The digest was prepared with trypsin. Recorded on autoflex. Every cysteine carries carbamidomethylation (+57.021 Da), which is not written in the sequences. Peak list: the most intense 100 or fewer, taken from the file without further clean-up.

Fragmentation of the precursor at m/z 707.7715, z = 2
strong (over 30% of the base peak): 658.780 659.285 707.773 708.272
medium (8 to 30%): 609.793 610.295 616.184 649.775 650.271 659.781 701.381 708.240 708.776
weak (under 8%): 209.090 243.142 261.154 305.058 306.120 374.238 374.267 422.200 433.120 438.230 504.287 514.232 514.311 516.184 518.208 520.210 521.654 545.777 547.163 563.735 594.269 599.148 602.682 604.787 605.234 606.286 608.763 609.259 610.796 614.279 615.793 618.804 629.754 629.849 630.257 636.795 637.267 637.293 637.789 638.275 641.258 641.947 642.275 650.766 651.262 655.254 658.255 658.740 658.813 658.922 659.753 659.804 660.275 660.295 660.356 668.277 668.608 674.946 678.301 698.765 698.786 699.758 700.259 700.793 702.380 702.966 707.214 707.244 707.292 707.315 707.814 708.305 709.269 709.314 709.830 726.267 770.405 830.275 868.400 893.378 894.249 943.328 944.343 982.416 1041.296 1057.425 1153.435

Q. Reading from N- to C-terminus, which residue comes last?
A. Lysine, written K.

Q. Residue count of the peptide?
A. 11 amino acid residues.

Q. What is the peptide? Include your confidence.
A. S[Phospho]HQNS[Phospho]PTELNK
Estimated probability: 99%

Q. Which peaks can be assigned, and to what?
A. 261.154 [y2], 374.238 [y3], 701.381 [y6], 982.416 [y8], 433.120 [b3], 547.163 [b4], 1041.296 [b8], 243.142 [y2-H2O], 770.405 [y7-H3PO4], 616.184 [b5-H3PO4], 894.249 [b7-H2O], 943.328 [b8-H3PO4], 658.780 [parent-H3PO4^2], 698.765 [parent-H2O^2], 707.773 [parent^2], 659.285 [parent-H3PO4^2 M+1], 659.781 [parent-H3PO4^2 M+2], 702.380 [y6 M+1], 708.272 [parent^2 M+1], 708.776 [parent^2 M+2]

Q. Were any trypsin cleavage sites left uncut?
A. Zero.

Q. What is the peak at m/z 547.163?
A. m/z: 547.163 | Ion: b4 | Description: the first 4 residues (SHQN), charge 1+

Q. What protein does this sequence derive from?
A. Retinoblastoma-like protein 2 (RBL2, Q08999), residues 948 to 958.

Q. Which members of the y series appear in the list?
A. y2, y3, y6 and y8.